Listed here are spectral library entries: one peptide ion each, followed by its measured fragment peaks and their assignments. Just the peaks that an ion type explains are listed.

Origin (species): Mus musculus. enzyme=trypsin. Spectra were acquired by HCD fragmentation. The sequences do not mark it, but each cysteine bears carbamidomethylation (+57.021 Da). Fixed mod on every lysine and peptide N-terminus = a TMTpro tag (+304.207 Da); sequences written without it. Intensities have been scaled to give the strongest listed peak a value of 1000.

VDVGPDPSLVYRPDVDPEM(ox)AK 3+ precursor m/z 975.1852
887.481 : 1000 <b_6>
831.492 : 689 <y_5-CH4SO>
1015.535 : 655 <b_16 2+ isotope>
987.540 : 650 <y_15-CH4SO 2+ isotope>
519.311 : 522 <b_2>
987.038 : 472 <y_15-CH4SO 2+>
1015.033 : 438 <b_16 2+>
953.853 : 411 <precursor-CH4SO 3+>
895.490 : 393 <y_5>
1019.037 : 279 <y_15 2+>
618.380 : 259 <b_3>
404.284 : 246 <b_1>
451.322 : 189 <y_1>
908.487 : 177 <b_14 2+ isotope>
675.402 : 176 <b_4>
907.984 : 128 <b_14 2+>
376.289 : 96 <a_1>
522.359 : 93 <y_2>
305.213 : 87 <cleaved tag>
605.396 : 84 <y_3-CH4SO>
1045.588 : 75 <y_7-CH4SO>
2029.058 : 68 <b_16>
970.512 : 58 <y_14 2+>
590.385 : 51 <a_3>
1109.584 : 47 <y_7>
1258.677 : 47 <y_9-CH4SO isotope>
969.518 : 46 <precursor-NH3 3+>
1257.673 : 44 <y_9-CH4SO>
716.408 : 43 <int PSLVYR>
1283.718 : 40 <b_10>
Probability: 99%

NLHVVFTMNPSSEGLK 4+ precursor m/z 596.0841
451.322 : 1000 <y_1>
680.874 : 657 <b_9 2+>
549.327 : 568 <b_7-H2O 2+>
621.428 : 431 <y_3>
384.740 : 342 <b_4 2+>
335.206 : 342 <b_3 2+>
434.274 : 302 <b_5 2+>
558.333 : 271 <b_7 2+>
507.809 : 214 <b_6 2+>
564.407 : 202 <y_2>
837.505 : 150 <y_5>
614.848 : 139 <b_8-H2O 2+>
532.344 : 121 <b_2>
157.098 : 91 <int PS-CO>
274.105 : 86 <int SEG>
623.854 : 85 <b_8 2+>
669.404 : 85 <b_3>
768.473 : 81 <b_4>
167.082 : 78 <int PS-H2O>
750.472 : 76 <y_4>
867.542 : 74 <b_5>
217.083 : 70 <int SE>
511.299 : 53 <y_7 2+>
185.093 : 49 <int PS>
189.088 : 48 <int SE-CO>
458.191 : 43 <int PSSEG>
199.072 : 41 <int SE-H2O>
909.468 : 39 <b_14 2+>
419.259 : 38 <b_1>
305.216 : 34 <cleaved tag>
282.707 : 34 <y_2 2+>
246.092 : 33 <int MN>
671.871 : 31 <b_9-H2O 2+>
763.913 : 30 <b_11-H2O 2+>
494.210 : 29 <int FTMN>
347.140 : 27 <int TMN>
732.462 : 27 <y_4-H2O>
1014.612 : 26 <b_6>
1360.747 : 23 <b_9>
772.919 : 23 <b_11 2+>
256.094 : 23 <int SEG-H2O>
807.430 : 21 <y_12 2+>
Probability: 99%

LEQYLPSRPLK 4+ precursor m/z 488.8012
501.325 : 1000 <y_6 2+>
136.076 : 499 <imm(Y)>
675.399 : 455 <b_3>
838.464 : 253 <b_4>
547.342 : 184 <b_2>
418.299 : 147 <b_1>
557.868 : 140 <y_7 2+>
639.399 : 123 <y_8 2+>
334.553 : 65 <y_6 3+>
661.458 : 62 <y_3>
810.469 : 53 <a_4>
452.799 : 45 <y_5 2+>
341.194 : 39 <int PSR>
305.215 : 29 <cleaved tag>
647.406 : 28 <a_3>
821.438 : 23 <b_4-NH3>
390.304 : 22 <a_1>
451.321 : 21 <y_1>
492.814 : 18 <y_6-NH3 2+>
240.098 : 18 <int EQ-H2O>
492.321 : 16 <y_6-H2O 2+>
519.347 : 14 <a_2>
951.549 : 12 <b_5>
703.429 : 11 <y_9 2+>
258.109 : 11 <int EQ>
Probability: 99%

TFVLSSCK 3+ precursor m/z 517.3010
652.399 : 1000 <b_3>
451.320 : 751 <y_1>
553.331 : 497 <b_2>
611.350 : 394 <y_2>
765.483 : 341 <b_4>
698.382 : 287 <y_3>
785.415 : 277 <y_4>
306.179 : 170 <y_2 2+>
120.081 : 113 <imm(F)>
624.404 : 98 <a_3>
406.262 : 98 <b_1>
852.514 : 98 <b_5>
305.214 : 86 <cleaved tag>
834.505 : 81 <b_5-H2O>
349.695 : 80 <y_3 2+>
297.667 : 46 <y_2-NH3 2+>
921.538 : 45 <b_6-H2O>
898.501 : 34 <y_5>
535.320 : 34 <b_2-H2O>
Probability: 99%

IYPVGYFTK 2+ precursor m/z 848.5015
418.298 : 1000 <b_1>
1115.642 : 614 <y_7>
581.362 : 490 <b_2>
451.320 : 404 <y_1>
1278.700 : 367 <y_8>
919.522 : 346 <y_5>
390.304 : 332 <a_1>
305.214 : 259 <cleaved tag>
552.368 : 160 <y_2>
699.436 : 159 <y_3>
777.483 : 130 <b_4>
862.499 : 86 <y_4>
997.567 : 76 <b_6>
834.505 : 69 <b_5>
1018.589 : 67 <y_6>
1144.635 : 58 <b_7>
749.488 : 58 <a_4>
1245.690 : 56 <b_8>
639.855 : 48 <y_8 2+>
678.412 : 39 <b_3>
Probability: 99%